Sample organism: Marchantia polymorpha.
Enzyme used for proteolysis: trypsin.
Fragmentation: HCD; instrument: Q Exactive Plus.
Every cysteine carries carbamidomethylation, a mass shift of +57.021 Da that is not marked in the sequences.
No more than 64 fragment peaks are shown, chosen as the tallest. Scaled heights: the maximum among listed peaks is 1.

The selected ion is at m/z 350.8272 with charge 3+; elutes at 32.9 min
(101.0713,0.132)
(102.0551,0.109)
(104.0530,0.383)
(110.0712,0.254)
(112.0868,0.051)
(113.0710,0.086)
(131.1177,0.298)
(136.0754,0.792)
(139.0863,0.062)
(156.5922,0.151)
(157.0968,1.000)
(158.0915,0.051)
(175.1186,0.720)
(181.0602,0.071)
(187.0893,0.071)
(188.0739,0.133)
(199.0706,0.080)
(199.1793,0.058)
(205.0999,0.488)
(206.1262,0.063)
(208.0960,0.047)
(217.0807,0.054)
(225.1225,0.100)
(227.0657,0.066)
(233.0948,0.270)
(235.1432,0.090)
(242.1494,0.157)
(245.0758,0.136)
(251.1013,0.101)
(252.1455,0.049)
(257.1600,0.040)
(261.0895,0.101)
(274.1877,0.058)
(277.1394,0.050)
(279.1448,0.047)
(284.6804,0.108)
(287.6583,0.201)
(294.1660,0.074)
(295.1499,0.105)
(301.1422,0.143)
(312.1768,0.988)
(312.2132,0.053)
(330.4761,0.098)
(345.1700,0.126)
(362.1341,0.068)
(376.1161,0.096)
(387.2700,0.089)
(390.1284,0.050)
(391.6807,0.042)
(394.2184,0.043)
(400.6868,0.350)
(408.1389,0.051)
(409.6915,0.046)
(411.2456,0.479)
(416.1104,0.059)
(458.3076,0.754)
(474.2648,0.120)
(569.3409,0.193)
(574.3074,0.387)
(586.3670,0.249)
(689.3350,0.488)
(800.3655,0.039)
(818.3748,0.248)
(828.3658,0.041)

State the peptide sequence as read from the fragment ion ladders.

For the precursor at m/z 350.8272 in charge state 3+, the neutral mass is 1049.460 Da.

With water plus a proton (19.018) as the starting point, the y ladder from the C-terminus reads:
y1 175.1186: +156.1008 = R
y2 312.1768: +137.0582 = H
y3 411.2456: +99.0688 = V
y4 574.3074: +163.0618 = Y
y5 689.3350: +115.0276 = D
y6 818.3748: +129.0398 = E
What remains between the final y ion and the whole peptide (MH+)? 232.09 = a gap that could be M + T

b ladder (N-terminus first), start = proton (1.007):
b2 233.0948: +232.0875 = a gap that could be M + T
b3 362.1341: +129.0393 = E

What the steps support is [232.0875 Da]EDYVHR; they leave the rest open.

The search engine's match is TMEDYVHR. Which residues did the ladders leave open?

232.0875 Da is TM, whose residues add up to 232.088.
The peptide's calculated mass is 1049.460 Da.

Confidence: 0.99
Interpreted peaks: 102.06 imm(E), 104.05 imm(M), 110.07 imm(H), 112.09 imm(R-17), 136.08 imm(Y), 156.59 y2(2+), 158.09 y1-17, 175.12 y1, 205.10 a2, 206.13 y3(2+), 217.08 ED-28 internal, 227.07 ED-18 internal, 233.09 b2, 245.08 ED internal, 261.09 ME internal, 279.14 y4-17(2+), 287.66 y4(2+), 294.17 y2-18, 295.15 y2-17, 312.18 y2, 345.17 y5(2+), 362.13 b3, 376.12 MED internal, 390.13 EDY-18 internal, 394.22 y3-17, 400.69 y6-18(2+), 408.14 EDY internal, 409.69 y6(2+), 411.25 y3, 574.31 y4, 689.34 y5, 800.37 y6-18, 818.37 y6